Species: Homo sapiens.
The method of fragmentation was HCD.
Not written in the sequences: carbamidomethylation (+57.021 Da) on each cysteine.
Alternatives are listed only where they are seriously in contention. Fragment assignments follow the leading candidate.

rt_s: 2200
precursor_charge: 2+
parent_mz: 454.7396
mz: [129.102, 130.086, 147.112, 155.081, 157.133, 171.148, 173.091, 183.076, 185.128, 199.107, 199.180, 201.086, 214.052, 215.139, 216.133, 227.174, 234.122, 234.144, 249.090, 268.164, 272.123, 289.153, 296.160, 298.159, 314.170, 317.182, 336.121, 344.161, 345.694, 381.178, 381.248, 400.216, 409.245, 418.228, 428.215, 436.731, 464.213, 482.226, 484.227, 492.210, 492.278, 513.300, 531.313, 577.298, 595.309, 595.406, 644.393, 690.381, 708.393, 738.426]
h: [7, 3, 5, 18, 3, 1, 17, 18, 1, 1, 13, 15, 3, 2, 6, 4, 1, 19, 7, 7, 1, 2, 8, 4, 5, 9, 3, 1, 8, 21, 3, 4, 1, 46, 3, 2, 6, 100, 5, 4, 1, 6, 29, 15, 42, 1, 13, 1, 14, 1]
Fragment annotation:
147.112,y1 +K
234.144,y2 +S
381.178,y3 +M(ox)
482.226,y4 +T
595.309,y5 +L
298.159,y5²⁺
708.393,y6 +L
201.086,b2 +EA
314.170,b3 +L
129.102,y1-H2O
130.086,y1-NH3
216.133,y2-H2O
317.182,y3-CH4SO
418.228,y4-CH4SO
464.213,y4-H2O
531.313,y5-CH4SO
577.298,y5-H2O
289.153,y5-H2O²⁺
644.393,y6-CH4SO
690.381,y6-H2O
345.694,y6-H2O²⁺
183.076,b2-H2O
296.160,b3-H2O
409.245,b4-H2O
173.091,a2
157.133,int. AL-CO
185.128,int. AL
199.180,int. LL-CO
215.139,int. LT
227.174,int. LL
249.090,int. TM(ox)
336.121,int. TM(ox)S
Putative IDs:
#1 EALLTM(ox)SK - 99%
Modified residues: oxidation on M6 | Molecular formula: C38H69N9O14S | Error: -4.2 ppm | Matched intensity: 87% | Precursor neutral mass: 907.465 Da | Order taken from the database: E1-A2